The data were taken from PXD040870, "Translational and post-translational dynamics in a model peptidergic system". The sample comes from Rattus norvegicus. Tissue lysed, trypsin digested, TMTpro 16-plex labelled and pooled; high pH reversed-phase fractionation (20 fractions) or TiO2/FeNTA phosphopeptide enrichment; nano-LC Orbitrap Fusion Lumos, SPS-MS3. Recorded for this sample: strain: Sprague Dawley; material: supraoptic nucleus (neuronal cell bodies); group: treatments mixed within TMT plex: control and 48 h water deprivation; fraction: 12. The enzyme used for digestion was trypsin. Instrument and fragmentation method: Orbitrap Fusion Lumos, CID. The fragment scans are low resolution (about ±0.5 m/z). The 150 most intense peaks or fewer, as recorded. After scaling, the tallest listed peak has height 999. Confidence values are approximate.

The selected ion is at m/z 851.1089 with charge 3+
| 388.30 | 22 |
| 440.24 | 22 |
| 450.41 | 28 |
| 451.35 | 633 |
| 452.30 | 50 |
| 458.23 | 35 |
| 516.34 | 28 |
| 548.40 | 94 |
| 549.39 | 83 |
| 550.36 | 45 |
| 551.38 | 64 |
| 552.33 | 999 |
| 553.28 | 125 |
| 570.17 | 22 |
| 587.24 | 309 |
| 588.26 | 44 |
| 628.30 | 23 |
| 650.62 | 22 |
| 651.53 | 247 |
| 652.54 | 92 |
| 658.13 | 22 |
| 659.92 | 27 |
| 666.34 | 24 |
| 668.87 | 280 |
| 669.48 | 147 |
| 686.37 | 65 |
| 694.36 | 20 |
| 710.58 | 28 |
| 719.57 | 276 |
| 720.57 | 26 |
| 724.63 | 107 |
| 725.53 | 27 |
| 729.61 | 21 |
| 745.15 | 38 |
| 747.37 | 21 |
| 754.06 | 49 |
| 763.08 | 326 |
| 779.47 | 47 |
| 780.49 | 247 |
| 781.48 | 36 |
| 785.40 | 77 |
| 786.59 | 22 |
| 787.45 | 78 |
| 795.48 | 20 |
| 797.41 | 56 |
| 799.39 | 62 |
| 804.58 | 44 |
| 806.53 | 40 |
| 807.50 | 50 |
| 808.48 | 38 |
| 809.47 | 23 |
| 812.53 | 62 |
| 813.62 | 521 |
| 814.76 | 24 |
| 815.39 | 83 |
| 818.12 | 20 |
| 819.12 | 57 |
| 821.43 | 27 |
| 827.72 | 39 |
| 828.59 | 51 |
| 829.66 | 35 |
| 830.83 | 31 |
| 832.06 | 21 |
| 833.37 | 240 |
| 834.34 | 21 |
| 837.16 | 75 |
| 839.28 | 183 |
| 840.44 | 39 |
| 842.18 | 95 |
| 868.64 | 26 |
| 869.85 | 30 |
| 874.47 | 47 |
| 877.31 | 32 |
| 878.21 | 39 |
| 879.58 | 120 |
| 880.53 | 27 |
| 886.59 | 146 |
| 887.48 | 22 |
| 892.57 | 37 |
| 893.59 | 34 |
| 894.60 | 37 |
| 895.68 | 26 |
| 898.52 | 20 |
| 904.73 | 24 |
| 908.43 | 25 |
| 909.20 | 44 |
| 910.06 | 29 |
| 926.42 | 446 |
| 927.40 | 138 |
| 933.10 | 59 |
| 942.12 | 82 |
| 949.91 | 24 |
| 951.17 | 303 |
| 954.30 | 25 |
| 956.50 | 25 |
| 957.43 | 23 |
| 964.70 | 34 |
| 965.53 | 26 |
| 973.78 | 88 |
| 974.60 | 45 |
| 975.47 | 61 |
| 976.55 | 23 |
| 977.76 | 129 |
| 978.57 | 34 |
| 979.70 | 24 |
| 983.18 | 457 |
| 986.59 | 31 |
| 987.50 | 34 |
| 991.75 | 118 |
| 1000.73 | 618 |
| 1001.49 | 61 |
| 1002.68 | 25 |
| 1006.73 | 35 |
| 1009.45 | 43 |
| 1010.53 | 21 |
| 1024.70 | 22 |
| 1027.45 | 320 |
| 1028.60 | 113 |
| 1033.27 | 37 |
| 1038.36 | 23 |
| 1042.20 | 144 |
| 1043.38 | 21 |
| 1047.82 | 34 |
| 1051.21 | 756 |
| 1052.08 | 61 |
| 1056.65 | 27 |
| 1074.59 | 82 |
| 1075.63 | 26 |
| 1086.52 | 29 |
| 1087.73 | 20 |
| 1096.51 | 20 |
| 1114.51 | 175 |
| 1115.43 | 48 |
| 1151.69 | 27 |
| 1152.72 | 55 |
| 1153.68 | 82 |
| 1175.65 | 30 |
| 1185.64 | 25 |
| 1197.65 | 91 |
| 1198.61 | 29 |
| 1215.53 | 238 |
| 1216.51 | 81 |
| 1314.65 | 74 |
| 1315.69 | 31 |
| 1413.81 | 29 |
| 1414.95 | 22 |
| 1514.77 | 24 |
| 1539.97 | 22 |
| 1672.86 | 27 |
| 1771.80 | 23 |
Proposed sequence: AEEQEPELTSTPNFVVEVTK(tmtpro)
Confidence in the match: 99%
Mods: a TMTpro tag on K20; Molecular formula: C106[13C]7H180N24[15N]2O40; Calculated monoisotopic mass: 2550.3026 Da; Intensity explained: 64%; Bond coverage: 11 of 19; Species: Rattus norvegicus; Precursor neutral mass: 2550.305 Da; Stretches of unproven order: A1-Q4, P6-L8, P12-V15
Interpreted peaks:
y1	451.35
y2	552.33
y3	651.53
y4	780.49
y5	879.58
y9++	668.87
y10++	719.57
y11++	763.08
y12++	813.62
y15++	983.18
b4	458.23
b5	587.24
b8	926.42
b9	1027.45
b10	1114.51
b11	1215.53
b15	1672.86
b16	1771.80
b16++	886.59
b17++	951.17
b18++	1000.73
b19++	1051.21
b5-NH3	570.17
b8-H2O	908.43
b9-H2O	1009.45
b10-H2O	1096.51
b17-H2O++	942.12
b18-H2O++	991.75
b19-H2O++	1042.20
y1 isotope	452.30
y2 isotope	553.28
b5 isotope	588.26
y3 isotope	652.54
y4 isotope	781.48
y5 isotope	880.53
b8 isotope	927.40
b9 isotope	1028.60
b10 isotope	1115.43
b11 isotope	1216.51